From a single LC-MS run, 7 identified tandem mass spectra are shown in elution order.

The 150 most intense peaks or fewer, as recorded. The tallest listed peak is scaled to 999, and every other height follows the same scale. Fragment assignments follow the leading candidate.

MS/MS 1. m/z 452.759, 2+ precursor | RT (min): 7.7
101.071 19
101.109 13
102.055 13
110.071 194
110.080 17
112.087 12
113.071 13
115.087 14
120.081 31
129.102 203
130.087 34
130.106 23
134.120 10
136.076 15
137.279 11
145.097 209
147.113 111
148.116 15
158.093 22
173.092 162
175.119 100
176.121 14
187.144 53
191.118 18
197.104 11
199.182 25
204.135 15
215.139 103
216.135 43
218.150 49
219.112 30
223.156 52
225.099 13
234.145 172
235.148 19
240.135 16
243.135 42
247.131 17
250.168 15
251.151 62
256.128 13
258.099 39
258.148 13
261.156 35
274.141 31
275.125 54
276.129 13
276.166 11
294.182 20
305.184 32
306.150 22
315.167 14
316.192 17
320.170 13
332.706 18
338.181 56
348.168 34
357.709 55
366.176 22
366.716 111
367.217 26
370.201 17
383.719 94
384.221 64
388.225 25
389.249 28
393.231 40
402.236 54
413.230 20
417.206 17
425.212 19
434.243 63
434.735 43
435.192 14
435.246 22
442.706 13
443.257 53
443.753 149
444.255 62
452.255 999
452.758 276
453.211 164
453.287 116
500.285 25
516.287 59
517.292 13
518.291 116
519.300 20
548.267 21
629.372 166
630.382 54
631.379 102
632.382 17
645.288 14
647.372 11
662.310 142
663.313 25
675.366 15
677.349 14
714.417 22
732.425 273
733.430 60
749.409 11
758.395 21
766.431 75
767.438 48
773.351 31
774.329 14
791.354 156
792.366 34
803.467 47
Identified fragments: {"147.113": "y(1)", "204.135": "y(2)", "261.156": "y(3)", "389.249": "y(4)", "518.291": "y(5)", "631.379": "y(6)", "316.192": "y(6)(2+)", "732.425": "y(7)", "366.716": "y(7)(2+)", "803.467": "y(8)", "402.236": "y(8)(2+)", "173.092": "b(2)", "274.141": "b(3)", "758.395": "b(8)", "129.102": "y(1)-H2O", "130.087": "y(1)-NH3", "500.285": "y(5)-H2O", "714.417": "y(7)-H2O", "357.709": "y(7)-H2O(2+)", "393.231": "y(8)-H2O(2+)", "256.128": "b(3)-H2O", "145.097": "a(2)", "443.753": "parent-H2O(2+)", "452.758": "parent(2+)", "315.167": "int EKG", "101.109": "imm. K", "102.055": "imm. E", "130.106": "y(1)-H2O isotope", "148.116": "y(1) isotope", "367.217": "y(7)(2+) isotope", "444.255": "parent-H2O(2+) isotope", "632.382": "y(6) isotope", "733.430": "y(7) isotope"}
Assignment: TATIEKGGK - secure
Calculated mass: 903.5025 Da | Observed mass: 903.503 Da

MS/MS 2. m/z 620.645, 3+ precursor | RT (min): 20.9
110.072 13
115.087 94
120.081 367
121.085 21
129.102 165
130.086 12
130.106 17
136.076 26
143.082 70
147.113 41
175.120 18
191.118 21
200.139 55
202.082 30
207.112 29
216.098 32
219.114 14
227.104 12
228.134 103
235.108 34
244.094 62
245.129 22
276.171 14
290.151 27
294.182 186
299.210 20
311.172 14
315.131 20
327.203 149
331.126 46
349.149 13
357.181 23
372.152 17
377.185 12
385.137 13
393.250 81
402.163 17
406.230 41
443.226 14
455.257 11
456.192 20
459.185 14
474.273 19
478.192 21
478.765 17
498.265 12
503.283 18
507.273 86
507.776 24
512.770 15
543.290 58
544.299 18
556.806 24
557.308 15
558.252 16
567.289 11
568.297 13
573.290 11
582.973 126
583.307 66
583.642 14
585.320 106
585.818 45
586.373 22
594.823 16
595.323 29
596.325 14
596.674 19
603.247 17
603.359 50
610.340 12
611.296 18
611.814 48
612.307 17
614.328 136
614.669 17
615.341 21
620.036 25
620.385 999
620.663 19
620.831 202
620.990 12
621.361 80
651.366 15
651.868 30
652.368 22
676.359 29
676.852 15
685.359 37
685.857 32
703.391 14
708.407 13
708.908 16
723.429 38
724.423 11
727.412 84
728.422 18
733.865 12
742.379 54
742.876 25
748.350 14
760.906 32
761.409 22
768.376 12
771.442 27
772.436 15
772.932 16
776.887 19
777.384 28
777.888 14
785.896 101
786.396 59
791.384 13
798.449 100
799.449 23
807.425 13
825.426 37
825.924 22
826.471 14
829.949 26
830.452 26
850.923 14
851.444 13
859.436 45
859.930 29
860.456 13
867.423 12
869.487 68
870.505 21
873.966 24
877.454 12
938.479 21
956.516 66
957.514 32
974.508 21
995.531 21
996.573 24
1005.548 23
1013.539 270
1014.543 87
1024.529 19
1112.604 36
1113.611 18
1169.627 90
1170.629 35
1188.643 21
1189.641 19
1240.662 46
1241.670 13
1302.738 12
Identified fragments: {"147.113": "y(1)", "406.230": "y(4)", "543.290": "y(5)", "614.328": "y(6)", "727.412": "y(7)", "798.449": "y(8)", "869.487": "y(9)", "956.516": "y(10)", "478.765": "y(10)(2+)", "1013.539": "y(11)", "507.273": "y(11)(2+)", "1112.604": "y(12)", "556.806": "y(12)(2+)", "1169.627": "y(13)", "585.320": "y(13)(2+)", "1240.662": "y(14)", "685.359": "y(15)(2+)", "742.379": "y(16)(2+)", "785.896": "y(17)(2+)", "859.436": "y(18)(2+)", "573.290": "y(18)(3+)", "143.082": "b(2)", "290.151": "b(3)", "377.185": "b(4)", "129.102": "y(1)-H2O", "130.086": "y(1)-NH3", "200.139": "y(2)-H2O", "995.531": "y(11)-H2O", "498.265": "y(11)-H2O(2+)", "676.359": "y(15)-H2O(2+)", "676.852": "y(15)-NH3(2+)", "733.865": "y(16)-NH3(2+)", "776.887": "y(17)-H2O(2+)", "777.384": "y(17)-NH3(2+)", "850.923": "y(18)-NH3(2+)", "603.247": "b(6)-NH3", "115.087": "a(2)", "191.118": "int AF-CO", "202.082": "int SN", "207.112": "int FS-CO", "216.098": "int GSA", "219.114": "int AF", "228.134": "int AGV", "235.108": "int FS", "244.094": "int NE", "315.131": "int NEA", "327.203": "int AAIA", "331.126": "int SNE", "349.149": "int FSN", "372.152": "int NEAG", "402.163": "int SNEA", "478.192": "int FSNE", "110.072": "imm. H", "120.081": "imm. F", "121.085": "imm. F isotope", "130.106": "y(1)-H2O isotope", "507.776": "y(11)(2+) isotope", "557.308": "y(12)(2+) isotope", "585.818": "y(13)(2+) isotope", "685.857": "y(15)(2+) isotope", "728.422": "y(7) isotope", "742.876": "y(16)(2+) isotope", "777.888": "y(17)-NH3(2+) isotope", "786.396": "y(17)(2+) isotope", "799.449": "y(8) isotope", "859.930": "y(18)(2+) isotope", "957.514": "y(10) isotope", "1014.543": "y(11) isotope", "1113.611": "y(12) isotope", "1170.629": "y(13) isotope", "1241.670": "y(14) isotope"}
Assignment: AAFSNEAGVGSAAIAHSTAK - secure
Calculated mass: 1858.9173 Da | Observed mass: 1858.913 Da

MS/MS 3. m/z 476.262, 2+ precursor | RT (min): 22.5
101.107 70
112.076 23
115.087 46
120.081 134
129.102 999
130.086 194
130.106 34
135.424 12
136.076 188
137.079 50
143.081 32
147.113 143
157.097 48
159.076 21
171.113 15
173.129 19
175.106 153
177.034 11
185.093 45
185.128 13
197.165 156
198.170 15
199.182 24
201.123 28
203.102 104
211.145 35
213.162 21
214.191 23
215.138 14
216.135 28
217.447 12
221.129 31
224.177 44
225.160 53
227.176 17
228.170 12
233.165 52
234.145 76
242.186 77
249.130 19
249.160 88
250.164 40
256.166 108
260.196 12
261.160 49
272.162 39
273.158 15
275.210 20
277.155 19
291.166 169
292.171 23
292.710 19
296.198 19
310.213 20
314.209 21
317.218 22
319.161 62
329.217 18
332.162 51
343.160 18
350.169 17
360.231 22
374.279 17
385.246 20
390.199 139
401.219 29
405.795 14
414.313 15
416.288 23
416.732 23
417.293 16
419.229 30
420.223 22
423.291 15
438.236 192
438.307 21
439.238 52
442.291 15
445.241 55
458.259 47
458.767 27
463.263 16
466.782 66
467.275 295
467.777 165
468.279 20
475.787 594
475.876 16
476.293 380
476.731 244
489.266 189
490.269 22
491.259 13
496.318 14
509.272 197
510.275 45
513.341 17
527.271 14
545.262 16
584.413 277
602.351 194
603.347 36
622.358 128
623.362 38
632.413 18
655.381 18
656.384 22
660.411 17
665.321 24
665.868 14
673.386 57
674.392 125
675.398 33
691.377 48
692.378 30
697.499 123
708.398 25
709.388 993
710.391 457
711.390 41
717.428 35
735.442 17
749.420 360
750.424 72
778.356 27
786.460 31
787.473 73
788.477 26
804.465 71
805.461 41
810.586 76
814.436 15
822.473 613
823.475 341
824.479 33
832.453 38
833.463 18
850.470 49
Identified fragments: {"147.113": "y(1)", "319.161": "y(3)", "390.199": "y(4)", "489.266": "y(5)", "602.351": "y(6)", "749.420": "y(7)", "850.470": "y(8)", "203.102": "b(2)", "350.169": "b(3)", "129.102": "y(1)-H2O", "130.086": "y(1)-NH3", "832.453": "y(8)-H2O", "416.732": "y(8)-H2O(2+)", "185.093": "b(2)-H2O", "332.162": "b(3)-H2O", "445.241": "b(4)-H2O", "175.106": "a(2)", "343.160": "int VAGD", "360.231": "int FLV", "101.107": "imm. K", "120.081": "imm. F", "130.106": "y(1)-H2O isotope", "490.269": "y(5) isotope", "750.424": "y(7) isotope", "833.463": "y(8)-H2O isotope"}
Assignment: TTFLVAGDK - secure
Calculated mass: 950.5073 Da | Observed mass: 950.509 Da
Apparently also in the isolation window: KLSLAFGSK [z=2] - y(2) 234.145, b(2) 242.186, y(3) 291.166, b(3) 329.217, y(4) 438.236, y(5) 509.272, b(5) 513.341, y(6) 622.358, b(6) 660.411, y(7) 709.388, b(7) 717.428, b(8) 804.465, y(8) 822.473

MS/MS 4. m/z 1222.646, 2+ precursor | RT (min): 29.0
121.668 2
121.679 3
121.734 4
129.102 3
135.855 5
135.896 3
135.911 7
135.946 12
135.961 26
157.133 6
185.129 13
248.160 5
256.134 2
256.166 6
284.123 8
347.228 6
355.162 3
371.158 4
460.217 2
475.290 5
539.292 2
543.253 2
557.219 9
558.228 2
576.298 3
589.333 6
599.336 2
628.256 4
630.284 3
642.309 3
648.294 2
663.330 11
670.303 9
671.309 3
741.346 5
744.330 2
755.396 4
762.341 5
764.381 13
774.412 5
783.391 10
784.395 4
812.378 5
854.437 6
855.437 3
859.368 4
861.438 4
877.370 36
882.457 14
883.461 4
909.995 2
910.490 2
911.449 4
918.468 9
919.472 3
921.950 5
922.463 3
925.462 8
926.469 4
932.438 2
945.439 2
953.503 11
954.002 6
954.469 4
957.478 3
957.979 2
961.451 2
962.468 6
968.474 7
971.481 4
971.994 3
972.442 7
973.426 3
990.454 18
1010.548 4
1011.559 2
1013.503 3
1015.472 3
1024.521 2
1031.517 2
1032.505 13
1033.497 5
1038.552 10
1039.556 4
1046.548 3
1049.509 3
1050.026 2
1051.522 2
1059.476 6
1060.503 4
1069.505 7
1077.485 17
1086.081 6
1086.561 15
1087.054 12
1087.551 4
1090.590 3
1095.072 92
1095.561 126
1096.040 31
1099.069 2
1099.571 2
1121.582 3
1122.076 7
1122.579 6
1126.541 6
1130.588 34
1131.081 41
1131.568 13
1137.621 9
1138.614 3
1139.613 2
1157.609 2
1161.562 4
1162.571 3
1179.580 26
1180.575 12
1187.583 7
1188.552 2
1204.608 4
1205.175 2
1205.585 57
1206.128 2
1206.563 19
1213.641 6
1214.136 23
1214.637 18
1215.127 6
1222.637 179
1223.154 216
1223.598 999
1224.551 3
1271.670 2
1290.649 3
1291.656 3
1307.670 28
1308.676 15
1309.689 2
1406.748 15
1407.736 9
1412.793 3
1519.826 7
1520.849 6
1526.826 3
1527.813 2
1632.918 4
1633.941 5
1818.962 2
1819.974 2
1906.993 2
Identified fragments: {"248.160": "y(2)", "347.228": "y(3)", "475.290": "y(4)", "589.333": "y(5)", "774.412": "y(7)", "861.438": "y(8)", "918.468": "y(9)", "1032.505": "y(10)", "1179.580": "y(11)", "1307.670": "y(12)", "1406.748": "y(13)", "1519.826": "y(14)", "1632.918": "y(15)", "1818.962": "y(17)", "909.995": "y(17)(2+)", "953.503": "y(18)(2+)", "1046.548": "y(20)(2+)", "1095.072": "y(21)(2+)", "1130.588": "y(22)(2+)", "185.129": "b(2)", "256.166": "b(3)", "539.292": "b(6)", "812.378": "b(9)", "925.462": "b(10)", "1038.552": "b(11)", "1137.621": "b(12)", "1412.793": "b(14)", "1526.826": "b(15)", "1099.069": "b(22)(2+)", "129.102": "y(1)-H2O", "1015.472": "y(10)-NH3", "1161.562": "y(11)-H2O", "1290.649": "y(12)-NH3", "1086.081": "y(21)-H2O(2+)", "1086.561": "y(21)-NH3(2+)", "1121.582": "y(22)-H2O(2+)", "1122.076": "y(22)-NH3(2+)", "755.396": "b(15)-NH3(2+)", "157.133": "a(2)", "1213.641": "parent-H2O(2+)", "1214.136": "parent-NH3(2+)", "284.123": "int PGE", "355.162": "int APGE", "371.158": "int PGES", "557.219": "int PGESGE", "910.490": "y(17)(2+) isotope", "919.472": "y(9) isotope", "926.469": "b(10) isotope", "954.002": "y(18)(2+) isotope", "1039.556": "b(11) isotope", "1087.054": "y(21)-NH3(2+) isotope", "1087.551": "y(21)-NH3(2+) 2nd isotope", "1099.571": "b(22)(2+) isotope", "1122.579": "y(22)-NH3(2+) isotope", "1131.081": "y(22)(2+) isotope", "1138.614": "b(12) isotope", "1139.613": "b(12) 2nd isotope", "1162.571": "y(11)-H2O isotope", "1180.575": "y(11) isotope", "1214.637": "parent-NH3(2+) isotope", "1291.656": "y(12)-NH3 isotope", "1308.676": "y(12) isotope", "1309.689": "y(12) 2nd isotope", "1819.974": "y(17) isotope"}
Assignment: AIAPGESGELLVKFNGSGQNQVTK - secure
Calculated mass: 2443.2707 Da | Observed mass: 2443.277 Da

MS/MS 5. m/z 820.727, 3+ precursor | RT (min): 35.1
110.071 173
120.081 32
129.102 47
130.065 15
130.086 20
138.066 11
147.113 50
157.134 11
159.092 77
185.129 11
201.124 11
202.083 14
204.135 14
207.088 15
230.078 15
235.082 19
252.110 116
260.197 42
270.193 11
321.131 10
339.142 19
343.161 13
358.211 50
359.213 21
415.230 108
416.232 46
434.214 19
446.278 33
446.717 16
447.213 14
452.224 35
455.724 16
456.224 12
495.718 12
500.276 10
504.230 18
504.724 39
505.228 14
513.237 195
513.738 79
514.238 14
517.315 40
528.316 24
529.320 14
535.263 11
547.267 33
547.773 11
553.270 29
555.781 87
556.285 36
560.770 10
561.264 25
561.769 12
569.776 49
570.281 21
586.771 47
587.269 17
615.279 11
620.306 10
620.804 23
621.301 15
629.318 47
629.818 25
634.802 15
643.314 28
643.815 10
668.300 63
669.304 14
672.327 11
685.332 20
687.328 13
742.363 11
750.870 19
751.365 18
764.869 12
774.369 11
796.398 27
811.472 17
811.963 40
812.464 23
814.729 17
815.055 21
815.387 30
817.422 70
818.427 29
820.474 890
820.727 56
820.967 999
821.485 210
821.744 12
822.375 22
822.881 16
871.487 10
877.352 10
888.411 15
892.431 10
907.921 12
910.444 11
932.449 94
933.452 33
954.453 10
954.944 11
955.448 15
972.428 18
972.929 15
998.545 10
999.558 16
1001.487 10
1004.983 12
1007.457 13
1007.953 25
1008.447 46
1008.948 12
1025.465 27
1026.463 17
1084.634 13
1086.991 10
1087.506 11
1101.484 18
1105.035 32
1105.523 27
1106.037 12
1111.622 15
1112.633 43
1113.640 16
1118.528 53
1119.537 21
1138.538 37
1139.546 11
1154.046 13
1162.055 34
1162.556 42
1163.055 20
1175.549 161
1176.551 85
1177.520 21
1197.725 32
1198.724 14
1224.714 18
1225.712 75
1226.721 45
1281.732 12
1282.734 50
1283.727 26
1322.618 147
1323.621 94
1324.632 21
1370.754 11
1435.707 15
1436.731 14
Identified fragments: {"147.113": "y(1)", "260.197": "y(2)", "446.278": "y(3)", "517.315": "y(4)", "817.422": "y(7)", "932.449": "y(8)", "1118.528": "y(9)", "1175.549": "y(10)", "1322.618": "y(11)", "1435.707": "y(12)", "954.453": "y(16)(2+)", "1004.983": "y(17)(2+)", "1105.035": "y(19)(2+)", "1162.055": "y(20)(2+)", "252.110": "b(2)", "339.142": "b(3)", "452.224": "b(4)", "553.270": "b(5)", "668.300": "b(6)", "796.398": "b(7)", "910.444": "b(8)", "455.724": "b(8)(2+)", "1025.465": "b(9)", "513.237": "b(9)(2+)", "569.776": "b(10)(2+)", "643.314": "b(11)(2+)", "764.869": "b(13)(2+)", "822.375": "b(14)(2+)", "972.428": "b(17)(2+)", "1007.953": "b(18)(2+)", "129.102": "y(1)-H2O", "130.086": "y(1)-NH3", "235.082": "b(2)-NH3", "321.131": "b(3)-H2O", "434.214": "b(4)-H2O", "535.263": "b(5)-H2O", "892.431": "b(8)-H2O", "446.717": "b(8)-H2O(2+)", "1007.457": "b(9)-H2O", "1008.447": "b(9)-NH3", "504.230": "b(9)-H2O(2+)", "504.724": "b(9)-NH3(2+)", "560.770": "b(10)-H2O(2+)", "561.264": "b(10)-NH3(2+)", "634.802": "b(11)-NH3(2+)", "814.729": "parent-H2O(3+)", "820.727": "parent(3+)", "201.124": "int SI", "202.083": "int NS", "230.078": "int ND", "343.161": "int NDI", "110.071": "imm. H", "120.081": "imm. F", "159.092": "imm. W", "456.224": "b(8)(2+) isotope", "505.228": "b(9)-NH3(2+) isotope", "513.738": "b(9)(2+) isotope", "514.238": "b(9)(2+) 2nd isotope", "561.769": "b(10)-NH3(2+) isotope", "570.281": "b(10)(2+) isotope", "643.815": "b(11)(2+) isotope", "669.304": "b(6) isotope", "818.427": "y(7) isotope", "822.881": "b(14)(2+) isotope", "933.452": "y(8) isotope", "972.929": "b(17)(2+) isotope", "1026.463": "b(9) isotope", "1119.537": "y(9) isotope", "1162.556": "y(20)(2+) isotope", "1163.055": "y(20)(2+) 2nd isotope", "1176.551": "y(10) isotope", "1323.621": "y(11) isotope", "1324.632": "y(11) 2nd isotope"}
Assignment: HNSITDKNDIFGWDGNEAWIK - secure
Calculated mass: 2459.1506 Da | Observed mass: 2459.159 Da
Apparently also in the isolation window: RIPNEFIGALIGPGGK [z=2] - y(2) 204.135, b(2) 270.193, y(4) 358.211, y(5) 415.230, y(6) 528.316, b(9) 998.545, b(10) 1111.622, b(11) 1224.714, b(12) 1281.732

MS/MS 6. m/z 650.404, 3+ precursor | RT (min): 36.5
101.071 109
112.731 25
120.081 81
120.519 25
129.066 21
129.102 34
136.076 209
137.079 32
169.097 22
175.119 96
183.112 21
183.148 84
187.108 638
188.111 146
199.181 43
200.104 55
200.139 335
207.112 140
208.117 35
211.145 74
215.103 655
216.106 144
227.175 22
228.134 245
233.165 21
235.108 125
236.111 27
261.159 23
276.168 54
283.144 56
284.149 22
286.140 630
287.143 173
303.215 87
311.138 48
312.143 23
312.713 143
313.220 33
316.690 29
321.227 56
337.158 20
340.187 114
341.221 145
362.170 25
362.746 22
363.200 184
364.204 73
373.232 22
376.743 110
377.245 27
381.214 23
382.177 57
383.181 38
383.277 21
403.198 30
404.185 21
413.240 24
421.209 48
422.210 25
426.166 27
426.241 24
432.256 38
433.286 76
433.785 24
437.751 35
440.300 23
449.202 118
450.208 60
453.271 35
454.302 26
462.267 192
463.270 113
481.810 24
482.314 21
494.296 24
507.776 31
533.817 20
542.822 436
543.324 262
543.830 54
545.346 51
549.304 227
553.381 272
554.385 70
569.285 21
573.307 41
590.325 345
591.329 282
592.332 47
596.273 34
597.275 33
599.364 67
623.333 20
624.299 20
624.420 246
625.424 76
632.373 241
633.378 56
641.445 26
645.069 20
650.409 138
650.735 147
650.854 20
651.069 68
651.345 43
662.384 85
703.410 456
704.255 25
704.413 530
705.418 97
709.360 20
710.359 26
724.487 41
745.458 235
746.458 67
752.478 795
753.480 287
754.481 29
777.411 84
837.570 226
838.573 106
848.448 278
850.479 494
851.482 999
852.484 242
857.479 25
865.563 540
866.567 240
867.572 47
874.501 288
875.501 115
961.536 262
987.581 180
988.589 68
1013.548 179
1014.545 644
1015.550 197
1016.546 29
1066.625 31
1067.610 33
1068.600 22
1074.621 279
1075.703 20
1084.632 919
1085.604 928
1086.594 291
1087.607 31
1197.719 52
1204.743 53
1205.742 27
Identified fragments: {"175.119": "y(1)", "303.215": "y(2)", "432.256": "y(3)", "545.346": "y(4)", "632.373": "y(5)", "316.690": "y(5)(2+)", "745.458": "y(6)", "373.232": "y(6)(2+)", "874.501": "y(7)", "437.751": "y(7)(2+)", "987.581": "y(8)", "494.296": "y(8)(2+)", "1084.632": "y(9)", "542.822": "y(9)(2+)", "1197.719": "y(10)", "599.364": "y(10)(2+)", "383.277": "b(3)", "440.300": "b(4)", "553.381": "b(5)", "624.420": "b(6)", "312.713": "b(6)(2+)", "752.478": "b(7)", "376.743": "b(7)(2+)", "865.563": "b(8)", "433.286": "b(8)(2+)", "481.810": "b(9)(2+)", "1075.703": "b(10)", "1204.743": "b(11)", "857.479": "y(7)-NH3", "1066.625": "y(9)-H2O", "1067.610": "y(9)-NH3", "533.817": "y(9)-H2O(2+)", "724.487": "a(7)", "837.570": "a(8)", "340.187": "int PLE", "453.271": "int LPLE", "101.071": "imm. Q", "377.245": "b(7)(2+) isotope", "433.785": "b(8)(2+) isotope", "482.314": "b(9)(2+) isotope", "543.324": "y(9)(2+) isotope", "543.830": "y(9)(2+) 2nd isotope", "554.385": "b(5) isotope", "625.424": "b(6) isotope", "633.378": "y(5) isotope", "746.458": "y(6) isotope", "753.480": "b(7) isotope", "754.481": "b(7) 2nd isotope", "838.573": "a(8) isotope", "866.567": "b(8) isotope", "867.572": "b(8) 2nd isotope", "875.501": "y(7) isotope", "988.589": "y(8) isotope", "1205.742": "b(11) isotope"}
Assignment: RIIGLAQLPLEISLEKR - secure
Calculated mass: 1948.1833 Da | Observed mass: 1948.190 Da
Apparently also in the isolation window: DVAYFLQVSTR [z=2] - b(2) 215.103, y(2) 276.168, b(3) 286.140, y(3) 363.200, b(4) 449.202, y(4) 462.267, y(5) 590.325, b(5) 596.273, y(6) 703.410, b(6) 709.360, y(7) 850.479, y(8) 1013.548

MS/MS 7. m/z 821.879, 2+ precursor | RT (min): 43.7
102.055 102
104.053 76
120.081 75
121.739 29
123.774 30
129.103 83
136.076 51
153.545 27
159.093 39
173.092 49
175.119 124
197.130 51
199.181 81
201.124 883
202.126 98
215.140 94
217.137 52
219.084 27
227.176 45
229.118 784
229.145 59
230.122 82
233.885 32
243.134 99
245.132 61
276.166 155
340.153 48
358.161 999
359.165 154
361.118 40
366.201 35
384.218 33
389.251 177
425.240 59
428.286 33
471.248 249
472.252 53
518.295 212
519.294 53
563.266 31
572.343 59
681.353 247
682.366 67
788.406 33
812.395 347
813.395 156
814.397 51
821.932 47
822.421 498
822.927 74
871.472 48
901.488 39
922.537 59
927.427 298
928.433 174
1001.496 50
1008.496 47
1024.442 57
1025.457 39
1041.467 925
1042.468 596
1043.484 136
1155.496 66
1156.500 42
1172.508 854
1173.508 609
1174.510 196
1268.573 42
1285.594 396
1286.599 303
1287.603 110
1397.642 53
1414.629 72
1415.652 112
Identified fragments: {"175.119": "y(1)", "276.166": "y(2)", "389.251": "y(3)", "518.295": "y(4)", "681.353": "y(5)", "812.395": "y(6)", "927.427": "y(7)", "1041.467": "y(8)", "1172.508": "y(9)", "1285.594": "y(10)", "1414.629": "y(11)", "229.118": "b(2)", "358.161": "b(3)", "471.248": "b(4)", "1024.442": "y(8)-NH3", "1155.496": "y(9)-NH3", "1268.573": "y(10)-NH3", "340.153": "b(3)-H2O", "201.124": "a(2)", "197.130": "int IT-H2O", "215.140": "int IT", "217.137": "int LM-CO", "243.134": "int LE", "245.132": "int LM", "361.118": "int MND", "102.055": "imm. E", "104.053": "imm. M", "136.076": "imm. Y", "202.126": "a(2) isotope", "230.122": "b(2) isotope", "359.165": "b(3) isotope", "472.252": "b(4) isotope", "519.294": "y(4) isotope", "813.395": "y(6) isotope", "814.397": "y(6) 2nd isotope", "928.433": "y(7) isotope", "1042.468": "y(8) isotope", "1156.500": "y(9)-NH3 isotope", "1173.508": "y(9) isotope", "1174.510": "y(9) 2nd isotope", "1286.599": "y(10) isotope", "1287.603": "y(10) 2nd isotope"}
Assignment: DLELMNDMYEITR - secure
Calculated mass: 1641.7378 Da | Observed mass: 1641.743 Da

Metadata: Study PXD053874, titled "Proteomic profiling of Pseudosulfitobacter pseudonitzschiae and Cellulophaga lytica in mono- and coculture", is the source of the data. Organisms in this study: Cellulophaga lytica and Pseudosulfitobacter pseudonitzschiae. The study examines how coculture on agar affects the proteomes of the marine bacteria Pseudosulfitobacter pseudonitzschiae SW and Cellulophaga lytica PlyA2, which interact through microbial hitchhiking. Monocultures of each strain and cocultures were grown on rich marine agar, with four biological replicate plates per condition, and analysed by label-free shotgun proteomics. Cells harvested from RMAR agar plates, lysed in SDS/DTT buffer by sonication, digested using protein aggregation capture on microparticles; nano-LC (nLC1000) Orbitrap Exploris 480 data-dependent MS/MS, label-free quantification with MaxQuant. Proteins were proteolysed with trypsin. Note that the data were acquired on Orbitrap Exploris 480 with HCD fragmentation.